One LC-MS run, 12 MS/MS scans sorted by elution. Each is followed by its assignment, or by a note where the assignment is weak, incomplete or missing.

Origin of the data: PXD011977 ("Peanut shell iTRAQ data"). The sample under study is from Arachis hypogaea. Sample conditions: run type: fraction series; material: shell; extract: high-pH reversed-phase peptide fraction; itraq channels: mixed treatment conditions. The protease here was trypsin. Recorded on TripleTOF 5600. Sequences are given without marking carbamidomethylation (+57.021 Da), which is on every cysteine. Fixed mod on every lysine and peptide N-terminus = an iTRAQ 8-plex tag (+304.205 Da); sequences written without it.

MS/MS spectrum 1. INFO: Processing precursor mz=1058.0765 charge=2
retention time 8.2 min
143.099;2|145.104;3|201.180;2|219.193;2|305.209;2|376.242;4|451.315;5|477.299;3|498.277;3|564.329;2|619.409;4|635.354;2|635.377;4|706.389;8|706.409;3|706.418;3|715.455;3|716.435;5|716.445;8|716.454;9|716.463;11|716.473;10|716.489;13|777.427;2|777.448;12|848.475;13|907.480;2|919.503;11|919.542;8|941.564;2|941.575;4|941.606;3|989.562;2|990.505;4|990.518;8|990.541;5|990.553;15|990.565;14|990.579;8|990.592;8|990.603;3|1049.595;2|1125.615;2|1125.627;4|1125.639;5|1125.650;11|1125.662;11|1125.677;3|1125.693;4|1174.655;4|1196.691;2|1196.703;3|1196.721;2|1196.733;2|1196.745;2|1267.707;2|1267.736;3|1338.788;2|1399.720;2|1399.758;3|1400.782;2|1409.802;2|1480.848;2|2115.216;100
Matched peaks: none made
Proposed sequence: no confident match

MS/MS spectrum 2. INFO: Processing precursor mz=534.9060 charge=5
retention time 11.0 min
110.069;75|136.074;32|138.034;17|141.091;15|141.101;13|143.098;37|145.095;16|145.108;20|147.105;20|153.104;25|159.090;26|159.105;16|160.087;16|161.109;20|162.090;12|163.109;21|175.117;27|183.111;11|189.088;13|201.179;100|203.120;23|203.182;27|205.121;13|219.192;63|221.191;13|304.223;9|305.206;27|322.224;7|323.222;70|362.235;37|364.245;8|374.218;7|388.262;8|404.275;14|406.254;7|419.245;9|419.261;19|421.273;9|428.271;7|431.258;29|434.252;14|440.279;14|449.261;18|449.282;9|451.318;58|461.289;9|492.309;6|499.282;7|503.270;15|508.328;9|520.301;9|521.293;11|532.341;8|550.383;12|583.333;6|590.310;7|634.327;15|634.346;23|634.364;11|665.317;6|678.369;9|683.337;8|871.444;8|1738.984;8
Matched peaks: none made
Proposed sequence: no confident match

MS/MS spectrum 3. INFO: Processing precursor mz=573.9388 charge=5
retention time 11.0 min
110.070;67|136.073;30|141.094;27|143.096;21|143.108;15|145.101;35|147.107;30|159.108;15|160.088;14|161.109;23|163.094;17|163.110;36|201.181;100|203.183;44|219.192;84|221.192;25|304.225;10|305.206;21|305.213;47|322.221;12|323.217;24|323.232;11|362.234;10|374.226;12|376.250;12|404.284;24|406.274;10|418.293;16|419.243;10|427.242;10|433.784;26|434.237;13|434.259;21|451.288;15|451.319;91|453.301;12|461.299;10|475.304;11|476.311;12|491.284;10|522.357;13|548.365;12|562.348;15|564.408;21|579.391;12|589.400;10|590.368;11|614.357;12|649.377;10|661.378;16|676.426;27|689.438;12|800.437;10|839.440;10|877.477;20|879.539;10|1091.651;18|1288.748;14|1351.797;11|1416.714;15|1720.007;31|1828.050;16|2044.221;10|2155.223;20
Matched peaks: 451.319 = y(1); 564.408 = y(2); 434.259 = b(1); 433.784 = b(2) 2+; 1828.050 = b(8); 2155.223 = b(11); 305.213 = intact tag
Proposed sequence: EKPSSKEEAQQFLK
Match probability: 80%
Not ruled out: none of these, probability 20%

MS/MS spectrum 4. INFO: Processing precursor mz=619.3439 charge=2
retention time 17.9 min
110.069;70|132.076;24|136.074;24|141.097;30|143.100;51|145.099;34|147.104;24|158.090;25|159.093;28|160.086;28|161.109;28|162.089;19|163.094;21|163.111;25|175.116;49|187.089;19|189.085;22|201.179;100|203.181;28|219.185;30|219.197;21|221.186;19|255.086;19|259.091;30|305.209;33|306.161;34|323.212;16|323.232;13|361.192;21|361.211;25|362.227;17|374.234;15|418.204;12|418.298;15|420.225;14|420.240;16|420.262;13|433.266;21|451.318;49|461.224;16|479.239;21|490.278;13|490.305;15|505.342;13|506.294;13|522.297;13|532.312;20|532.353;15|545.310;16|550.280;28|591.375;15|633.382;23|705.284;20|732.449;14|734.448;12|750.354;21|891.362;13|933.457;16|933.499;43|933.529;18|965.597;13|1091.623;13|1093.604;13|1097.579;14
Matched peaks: 175.116 = y(1); 306.161 = y(2); 362.227 = b(1); 506.294 = b(3); 732.449 = b(5); 158.090 = y(1)-NH3; 305.209 = intact tag
Proposed sequence: GGSIIAEMR
Match probability: 55%
Not ruled out: none of these, probability 45%

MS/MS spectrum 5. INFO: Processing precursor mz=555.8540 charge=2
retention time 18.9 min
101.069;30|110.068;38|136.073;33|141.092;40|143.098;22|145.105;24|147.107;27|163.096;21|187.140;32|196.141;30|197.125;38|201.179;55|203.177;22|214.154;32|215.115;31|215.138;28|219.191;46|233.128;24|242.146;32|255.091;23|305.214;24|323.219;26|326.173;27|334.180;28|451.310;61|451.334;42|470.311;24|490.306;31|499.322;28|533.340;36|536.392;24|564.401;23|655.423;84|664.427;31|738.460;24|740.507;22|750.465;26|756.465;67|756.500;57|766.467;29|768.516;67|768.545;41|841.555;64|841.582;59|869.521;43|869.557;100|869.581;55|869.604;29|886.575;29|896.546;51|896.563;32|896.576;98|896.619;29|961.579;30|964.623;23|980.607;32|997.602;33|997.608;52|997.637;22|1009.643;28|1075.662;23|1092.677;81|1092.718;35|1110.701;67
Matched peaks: none made
Proposed sequence: no peptide assigned

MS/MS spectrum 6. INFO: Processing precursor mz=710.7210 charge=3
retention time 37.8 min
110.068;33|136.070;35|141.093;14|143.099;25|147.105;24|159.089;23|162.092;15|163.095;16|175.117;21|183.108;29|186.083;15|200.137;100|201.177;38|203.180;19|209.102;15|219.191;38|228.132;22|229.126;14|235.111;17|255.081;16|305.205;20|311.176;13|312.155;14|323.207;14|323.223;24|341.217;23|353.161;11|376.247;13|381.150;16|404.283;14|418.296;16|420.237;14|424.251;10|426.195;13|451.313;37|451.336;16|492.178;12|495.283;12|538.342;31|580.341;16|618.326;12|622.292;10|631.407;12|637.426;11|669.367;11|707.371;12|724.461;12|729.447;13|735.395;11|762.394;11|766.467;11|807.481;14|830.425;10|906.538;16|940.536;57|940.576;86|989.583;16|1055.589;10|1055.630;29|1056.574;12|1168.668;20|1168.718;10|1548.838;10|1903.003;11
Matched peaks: none made
Proposed sequence: none found

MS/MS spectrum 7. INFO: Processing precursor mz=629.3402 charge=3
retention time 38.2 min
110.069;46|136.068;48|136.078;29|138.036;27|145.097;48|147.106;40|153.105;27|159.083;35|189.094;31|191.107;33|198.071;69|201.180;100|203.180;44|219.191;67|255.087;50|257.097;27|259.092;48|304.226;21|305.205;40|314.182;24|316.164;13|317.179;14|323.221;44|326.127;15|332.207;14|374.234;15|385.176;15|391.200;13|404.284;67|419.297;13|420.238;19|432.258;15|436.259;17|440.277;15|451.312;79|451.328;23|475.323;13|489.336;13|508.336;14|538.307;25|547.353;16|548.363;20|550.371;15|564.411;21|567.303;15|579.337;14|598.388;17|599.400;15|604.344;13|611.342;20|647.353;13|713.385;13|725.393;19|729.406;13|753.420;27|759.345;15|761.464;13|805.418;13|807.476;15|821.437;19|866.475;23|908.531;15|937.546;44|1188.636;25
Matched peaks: none made
Proposed sequence: not identified

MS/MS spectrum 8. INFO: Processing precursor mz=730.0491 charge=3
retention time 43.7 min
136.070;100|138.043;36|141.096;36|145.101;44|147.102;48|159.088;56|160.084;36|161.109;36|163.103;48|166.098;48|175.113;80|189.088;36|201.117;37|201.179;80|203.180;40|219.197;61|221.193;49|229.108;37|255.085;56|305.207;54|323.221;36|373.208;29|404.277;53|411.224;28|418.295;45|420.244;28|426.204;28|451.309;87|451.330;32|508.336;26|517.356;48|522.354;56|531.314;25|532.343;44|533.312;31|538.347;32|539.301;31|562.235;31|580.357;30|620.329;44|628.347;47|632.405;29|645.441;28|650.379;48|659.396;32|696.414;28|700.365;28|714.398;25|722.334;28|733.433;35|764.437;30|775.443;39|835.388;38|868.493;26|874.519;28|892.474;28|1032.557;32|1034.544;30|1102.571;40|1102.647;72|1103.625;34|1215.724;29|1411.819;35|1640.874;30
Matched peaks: none made
Proposed sequence: no confident match

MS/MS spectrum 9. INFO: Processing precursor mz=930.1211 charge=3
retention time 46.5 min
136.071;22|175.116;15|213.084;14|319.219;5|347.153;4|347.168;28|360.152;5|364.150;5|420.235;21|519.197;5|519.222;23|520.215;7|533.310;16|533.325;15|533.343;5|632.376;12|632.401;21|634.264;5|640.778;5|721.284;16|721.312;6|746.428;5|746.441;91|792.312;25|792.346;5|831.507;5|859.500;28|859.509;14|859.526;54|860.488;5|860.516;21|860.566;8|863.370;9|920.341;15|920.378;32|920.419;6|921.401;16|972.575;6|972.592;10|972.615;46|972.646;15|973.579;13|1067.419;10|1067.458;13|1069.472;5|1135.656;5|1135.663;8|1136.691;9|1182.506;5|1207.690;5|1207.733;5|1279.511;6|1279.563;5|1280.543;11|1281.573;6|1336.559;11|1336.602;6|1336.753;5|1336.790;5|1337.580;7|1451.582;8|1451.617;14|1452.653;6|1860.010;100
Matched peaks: none made
Proposed sequence: no peptide assigned

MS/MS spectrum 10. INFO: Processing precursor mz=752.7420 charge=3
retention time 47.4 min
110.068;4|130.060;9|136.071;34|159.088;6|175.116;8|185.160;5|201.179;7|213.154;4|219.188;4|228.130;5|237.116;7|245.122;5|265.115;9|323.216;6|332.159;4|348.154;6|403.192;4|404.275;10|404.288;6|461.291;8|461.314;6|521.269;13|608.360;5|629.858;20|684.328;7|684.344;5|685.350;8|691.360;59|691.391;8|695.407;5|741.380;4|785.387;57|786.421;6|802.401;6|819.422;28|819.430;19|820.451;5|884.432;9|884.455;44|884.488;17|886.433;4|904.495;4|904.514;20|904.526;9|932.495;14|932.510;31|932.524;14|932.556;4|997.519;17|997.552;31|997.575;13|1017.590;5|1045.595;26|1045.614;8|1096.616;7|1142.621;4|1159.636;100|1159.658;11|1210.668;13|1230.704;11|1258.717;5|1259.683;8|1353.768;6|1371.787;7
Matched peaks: none made
Proposed sequence: unknown
Part of the spectrum fits: RDDQILNVLVTYTASSR (3+), giving 521.269 = y(5); 684.328 = y(6); 819.422 = b(4); 932.510 = b(5); 1045.595 = b(6); 1159.636 = b(7); 1371.787 = b(9)

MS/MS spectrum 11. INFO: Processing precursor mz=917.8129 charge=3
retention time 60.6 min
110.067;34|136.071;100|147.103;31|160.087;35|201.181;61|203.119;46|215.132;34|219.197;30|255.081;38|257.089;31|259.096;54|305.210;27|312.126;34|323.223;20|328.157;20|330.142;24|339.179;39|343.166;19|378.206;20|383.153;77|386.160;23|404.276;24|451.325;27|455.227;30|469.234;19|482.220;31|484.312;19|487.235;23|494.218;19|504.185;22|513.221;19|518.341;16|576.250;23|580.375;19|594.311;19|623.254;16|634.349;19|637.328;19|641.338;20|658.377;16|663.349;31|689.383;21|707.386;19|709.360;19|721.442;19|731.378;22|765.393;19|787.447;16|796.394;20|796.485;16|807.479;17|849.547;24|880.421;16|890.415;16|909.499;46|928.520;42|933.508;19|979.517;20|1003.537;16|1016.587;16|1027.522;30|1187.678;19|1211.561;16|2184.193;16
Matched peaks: none made
Proposed sequence: no reliable match

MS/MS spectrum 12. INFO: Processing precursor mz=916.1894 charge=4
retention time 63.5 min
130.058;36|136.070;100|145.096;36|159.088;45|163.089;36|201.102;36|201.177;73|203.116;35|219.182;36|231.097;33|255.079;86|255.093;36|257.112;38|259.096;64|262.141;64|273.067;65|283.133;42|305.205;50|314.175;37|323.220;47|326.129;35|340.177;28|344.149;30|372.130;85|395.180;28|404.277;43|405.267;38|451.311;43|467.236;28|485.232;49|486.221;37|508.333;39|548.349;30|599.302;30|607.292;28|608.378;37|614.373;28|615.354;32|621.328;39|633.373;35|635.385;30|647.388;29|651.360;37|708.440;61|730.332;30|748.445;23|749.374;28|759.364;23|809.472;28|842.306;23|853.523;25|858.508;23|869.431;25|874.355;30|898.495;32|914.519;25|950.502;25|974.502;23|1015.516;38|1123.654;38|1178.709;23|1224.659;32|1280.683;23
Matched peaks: none made
Proposed sequence: none found